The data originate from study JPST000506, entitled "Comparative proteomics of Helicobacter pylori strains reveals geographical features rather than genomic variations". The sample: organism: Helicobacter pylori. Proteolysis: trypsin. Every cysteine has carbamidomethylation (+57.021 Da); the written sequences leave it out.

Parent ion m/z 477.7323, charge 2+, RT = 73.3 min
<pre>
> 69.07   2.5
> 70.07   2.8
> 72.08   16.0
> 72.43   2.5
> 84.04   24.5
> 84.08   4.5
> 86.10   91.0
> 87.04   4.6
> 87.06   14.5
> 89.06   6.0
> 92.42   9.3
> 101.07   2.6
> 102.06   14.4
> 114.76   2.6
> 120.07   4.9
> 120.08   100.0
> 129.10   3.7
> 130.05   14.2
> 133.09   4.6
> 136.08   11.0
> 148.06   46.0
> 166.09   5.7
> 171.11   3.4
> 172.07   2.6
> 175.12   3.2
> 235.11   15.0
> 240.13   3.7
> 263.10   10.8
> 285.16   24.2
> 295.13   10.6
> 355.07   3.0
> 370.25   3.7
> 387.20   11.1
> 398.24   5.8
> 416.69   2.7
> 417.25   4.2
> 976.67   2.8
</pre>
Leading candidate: LGNLFDFE (0.50); alternatively IGNLFDFE (0.50)
Mass alone cannot separate the I and L versions.
Fragment annotation for the first candidate:
<pre>
> 69.07   2.5 = ?
> 70.07   2.8 = ?
> 72.08   16.0 = ?
> 72.43   2.5 = ?
> 84.04   24.5 = imm(E-H2O)
> 84.08   4.5 = ?
> 86.10   91.0 = imm(L/I)
> 87.04   4.6 = ?
> 87.06   14.5 = imm(N)
> 89.06   6.0 = ?
> 92.42   9.3 = ?
> 101.07   2.6 = ?
> 102.06   14.4 = imm(E)
> 114.76   2.6 = ?
> 120.07   4.9 = ?
> 120.08   100.0 = imm(F)
> 129.10   3.7 = ?
> 130.05   14.2 = y1-H2O
> 133.09   4.6 = ?
> 136.08   11.0 = ?
> 148.06   46.0 = y1
> 166.09   5.7 = ?
> 171.11   3.4 = b2
> 172.07   2.6 = GN internal
> 175.12   3.2 = ?
> 235.11   15.0 = FD-CO internal
> 240.13   3.7 = ?
> 263.10   10.8 = FD internal
> 285.16   24.2 = b3
> 295.13   10.6 = y2
> 355.07   3.0 = ?
> 370.25   3.7 = a4
> 387.20   11.1 = ?
> 398.24   5.8 = b4
> 416.69   2.7 = ?
> 417.25   4.2 = ?
> 976.67   2.8 = ?
</pre>